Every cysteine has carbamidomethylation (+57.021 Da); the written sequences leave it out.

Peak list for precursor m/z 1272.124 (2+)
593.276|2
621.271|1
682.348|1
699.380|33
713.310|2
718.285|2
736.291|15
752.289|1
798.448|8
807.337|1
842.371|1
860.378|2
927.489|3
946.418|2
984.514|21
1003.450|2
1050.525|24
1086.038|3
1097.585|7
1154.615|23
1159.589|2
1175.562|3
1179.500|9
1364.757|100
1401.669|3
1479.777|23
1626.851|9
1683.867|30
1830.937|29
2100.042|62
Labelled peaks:
PGDFGF internal 621.271
y6-NH3 682.348
y6 699.380
b8 713.310
y7 798.448
b9-H2O 842.371
b9 860.378
y8 927.489
y9 984.514
y20++ 1050.525
y21++ 1086.038
y10 1097.585
y11 1154.615
b12 1179.500
y13 1364.757
y14 1479.777
y15 1626.851
y16 1683.867
y17 1830.937
y20 2100.042
Interpretation: LDGSAPGDFGFDPLGLGEVPANLER
How sure: 99%
Competing matches: -
Modifications: none; Formula: C113H171N29O38; Calculated monoisotopic mass: 2542.2340 Da; Backbone bonds with an ion: 13 of 24; Order taken from the database: L1-S4, P6-D8, P13-L14, P20-R25

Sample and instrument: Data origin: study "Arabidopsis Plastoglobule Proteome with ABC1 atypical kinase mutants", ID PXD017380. The sample was prepared from Arabidopsis thaliana. Conditions of this sample: strain: Col-0; time: 2.5 weeks growth; medium: soil, 16 hour photoperiod. Digest: trypsin. Instrument of acquisition: Q Exactive.